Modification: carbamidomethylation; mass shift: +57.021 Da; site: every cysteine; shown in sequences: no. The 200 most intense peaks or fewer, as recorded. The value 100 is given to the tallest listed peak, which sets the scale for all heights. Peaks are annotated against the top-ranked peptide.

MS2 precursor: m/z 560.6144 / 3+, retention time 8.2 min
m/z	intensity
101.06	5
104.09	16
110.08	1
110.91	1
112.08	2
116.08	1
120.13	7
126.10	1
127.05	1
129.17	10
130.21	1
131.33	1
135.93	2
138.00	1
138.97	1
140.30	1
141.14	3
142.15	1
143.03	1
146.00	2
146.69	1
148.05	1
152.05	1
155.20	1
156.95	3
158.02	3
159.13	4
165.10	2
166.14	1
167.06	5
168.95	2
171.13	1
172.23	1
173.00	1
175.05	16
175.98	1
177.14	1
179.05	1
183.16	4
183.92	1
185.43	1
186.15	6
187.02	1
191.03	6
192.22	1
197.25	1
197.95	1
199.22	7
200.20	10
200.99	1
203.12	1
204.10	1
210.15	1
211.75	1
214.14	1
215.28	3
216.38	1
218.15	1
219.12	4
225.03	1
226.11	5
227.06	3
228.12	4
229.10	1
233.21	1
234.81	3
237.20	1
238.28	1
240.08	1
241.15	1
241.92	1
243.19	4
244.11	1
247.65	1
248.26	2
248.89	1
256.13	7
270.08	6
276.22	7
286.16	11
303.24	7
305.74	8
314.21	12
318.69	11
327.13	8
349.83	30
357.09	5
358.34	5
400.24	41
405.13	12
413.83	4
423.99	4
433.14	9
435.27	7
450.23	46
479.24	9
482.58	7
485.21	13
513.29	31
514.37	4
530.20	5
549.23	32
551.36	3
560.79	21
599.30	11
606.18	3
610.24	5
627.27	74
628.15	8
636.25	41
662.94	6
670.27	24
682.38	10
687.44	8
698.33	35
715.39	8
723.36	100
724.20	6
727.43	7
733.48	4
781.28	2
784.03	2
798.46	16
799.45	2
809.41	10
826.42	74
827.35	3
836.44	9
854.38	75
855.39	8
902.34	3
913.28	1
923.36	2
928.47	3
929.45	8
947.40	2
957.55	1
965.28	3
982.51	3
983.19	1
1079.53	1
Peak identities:
| m/z | ion |
|---|---|
| 175.05 | y1+ +R |
| 303.24 | y2+ +Q |
| 450.23 | y3+ +F |
| 549.23 | y4+ +V |
| 636.25 | y5+ +S |
| 318.69 | y5++ |
| 723.36 | y6+ +S |
| 854.38 | y7+ +M |
| 982.51 | y8+ +Q |
| 286.16 | b2+ +RE |
| 400.24 | b3+ +N |
| 513.29 | b4+ +L |
| 627.27 | b5+ +N |
| 314.21 | b5++ |
| 698.33 | b6+ +A |
| 349.83 | b6++ |
| 826.42 | b7+ +Q |
| 413.83 | b7++ |
| 479.24 | b8++ +M |
| 433.14 | y3-NH3+ |
| 610.24 | b5-NH3+ |
| 809.41 | b7-NH3+ |
| 129.17 | a1+ |
| 485.21 | a4+ |
| 599.30 | a5+ |
| 670.27 | a6+ |
| 929.45 | a8+ |
| 405.13 | b7-NH3++ or b7-H2O++ |
| 104.09 | immonium M |
| 120.13 | immonium F |
| 514.37 | b4+ iso1 |
| 628.15 | b5+ iso1 |
| 724.20 | y6+ iso1 |
| 827.35 | b7+ iso1 |
| 855.39 | y7+ iso1 |
Hits: {"RENLNAQMSSVFQR": "99%"}
Modified residues: none; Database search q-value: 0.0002; Precursor neutral mass: 1678.821 Da; Residues whose order the peaks leave open: R1-E2

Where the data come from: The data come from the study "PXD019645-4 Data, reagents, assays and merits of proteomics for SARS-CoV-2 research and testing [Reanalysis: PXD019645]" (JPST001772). For digestion, trypsin was used. Acquisition was done on Orbitrap Fusion Lumos. Low-resolution MS/MS; allow 0.5 m/z on fragment masses.